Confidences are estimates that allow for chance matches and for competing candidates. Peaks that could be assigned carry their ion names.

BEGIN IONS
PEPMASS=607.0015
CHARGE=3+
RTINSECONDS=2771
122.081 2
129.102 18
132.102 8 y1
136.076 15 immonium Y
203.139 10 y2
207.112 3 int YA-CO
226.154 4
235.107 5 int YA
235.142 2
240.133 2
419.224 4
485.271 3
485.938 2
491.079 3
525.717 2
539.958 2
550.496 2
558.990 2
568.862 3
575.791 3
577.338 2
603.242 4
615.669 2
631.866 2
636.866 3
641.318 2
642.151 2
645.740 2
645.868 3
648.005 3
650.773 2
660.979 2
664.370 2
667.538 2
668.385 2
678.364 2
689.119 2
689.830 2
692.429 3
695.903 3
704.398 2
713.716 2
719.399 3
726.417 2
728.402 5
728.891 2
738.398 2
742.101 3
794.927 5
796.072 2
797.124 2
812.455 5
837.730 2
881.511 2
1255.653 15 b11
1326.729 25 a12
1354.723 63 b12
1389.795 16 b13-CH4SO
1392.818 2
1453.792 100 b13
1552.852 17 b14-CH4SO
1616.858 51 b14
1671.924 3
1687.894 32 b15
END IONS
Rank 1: HAKRKTVTAM(+15.99)DVVYAL (90%)
PTMs: oxidation on M10
Calculated mass: 1817.9822 Da
Protein's organism: Homo sapiens
Observed mass: 1817.983 Da

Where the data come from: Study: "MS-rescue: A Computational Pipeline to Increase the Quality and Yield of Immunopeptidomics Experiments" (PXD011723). This sample is of Homo sapiens origin. Digestion: none; peptides measured without protease treatment. Spectra from Orbitrap Fusion Lumos.